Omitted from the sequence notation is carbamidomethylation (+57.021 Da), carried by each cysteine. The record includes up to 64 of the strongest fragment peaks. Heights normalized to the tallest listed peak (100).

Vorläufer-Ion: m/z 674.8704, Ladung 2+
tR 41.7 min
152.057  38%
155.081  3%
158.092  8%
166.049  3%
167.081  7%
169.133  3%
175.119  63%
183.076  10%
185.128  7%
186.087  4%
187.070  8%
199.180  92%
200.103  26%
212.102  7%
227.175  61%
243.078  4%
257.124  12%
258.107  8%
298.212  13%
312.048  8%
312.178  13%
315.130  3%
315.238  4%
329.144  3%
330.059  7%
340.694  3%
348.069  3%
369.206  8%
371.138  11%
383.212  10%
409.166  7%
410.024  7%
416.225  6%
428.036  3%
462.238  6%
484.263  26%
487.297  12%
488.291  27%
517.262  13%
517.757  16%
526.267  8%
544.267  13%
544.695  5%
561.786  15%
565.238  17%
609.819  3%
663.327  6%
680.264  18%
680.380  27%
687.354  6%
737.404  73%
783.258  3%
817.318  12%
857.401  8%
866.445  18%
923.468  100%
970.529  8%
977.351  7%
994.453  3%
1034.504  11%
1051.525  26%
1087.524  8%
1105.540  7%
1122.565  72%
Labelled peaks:
mz,ion
155.081,int GP
158.092,y1-NH3
175.119,y1
185.128,int IA
186.087,int QG
187.070,int GE
199.180,a2
200.103,int AQ
227.175,b2
257.124,int AQG
298.212,b3
312.178,y2
315.130,int QGE
340.694,y6 2+
369.206,y7 2+
383.212,y3
462.238,y9 2+
484.263,y4
517.262,y10-H2O 2+
517.757,y10-NH3 2+
526.267,y10 2+
561.786,y11 2+
609.819,y12-NH3 2+
680.380,y6
737.404,y7
866.445,y8
923.468,y9
1034.504,y10-NH3
1051.525,y10
1105.540,y11-NH3
1122.565,y11
First choice: IIAQGEGPVTAHR
Conf.: secure
Modified residues: none
Elemental formula: C58H97N19O18
Precursor mass error: +0.3 ppm
Bonds covered: 10 of 12
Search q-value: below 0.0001
Source protein: NLP/P60 family protein (SPO3718, Q5LM46)
Protein positions: 231-243
Taxon: Ruegeria pomeroyi
Stretches of unproven order: P8-V9

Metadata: Organisms in this study: Alteromonas macleodii and Ruegeria pomeroyi DSS-3. Sample conditions: strain: DSS-3; material: cells; medium: glucose + acetate. Protease used: trypsin. Analysis was carried out on Orbitrap Fusion.